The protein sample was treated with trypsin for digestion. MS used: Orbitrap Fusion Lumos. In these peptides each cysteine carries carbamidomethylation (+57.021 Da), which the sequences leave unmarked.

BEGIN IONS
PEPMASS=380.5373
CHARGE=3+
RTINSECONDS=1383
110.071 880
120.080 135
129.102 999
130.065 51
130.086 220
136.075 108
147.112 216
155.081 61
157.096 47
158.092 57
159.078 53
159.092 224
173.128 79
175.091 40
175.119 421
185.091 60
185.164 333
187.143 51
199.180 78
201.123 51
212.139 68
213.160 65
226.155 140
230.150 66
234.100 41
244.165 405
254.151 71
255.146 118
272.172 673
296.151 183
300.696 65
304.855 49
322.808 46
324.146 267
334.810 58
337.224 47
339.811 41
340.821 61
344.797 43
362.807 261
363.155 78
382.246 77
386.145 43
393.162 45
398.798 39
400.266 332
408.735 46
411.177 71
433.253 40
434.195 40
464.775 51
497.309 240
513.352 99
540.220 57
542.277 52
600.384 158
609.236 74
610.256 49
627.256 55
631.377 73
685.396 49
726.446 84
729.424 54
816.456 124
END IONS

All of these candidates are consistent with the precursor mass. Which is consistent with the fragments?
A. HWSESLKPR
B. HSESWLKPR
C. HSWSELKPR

The answer is HWSESLKPR, option A.

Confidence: 99%
Assigned peaks: 110.071 Imm-H | 272.172 y2 | 175.119 y1 | 400.266 y3 | 324.146 b2 | 159.092 Imm-W | 296.151 a2 | 600.384 y5 | 226.155 internal KP | 816.456 y7 | 255.146 y2-NH3 | 513.352 y4 | 173.128 internal SL-CO | 609.236 b5-H2O | 411.177 b3 | 300.696 y5²⁺ | 540.220 b4 | 158.092 y1-NH3 | 627.256 b5 | 729.424 y6 | 201.123 internal SL | 408.735 y7²⁺ | 393.162 b3-H2O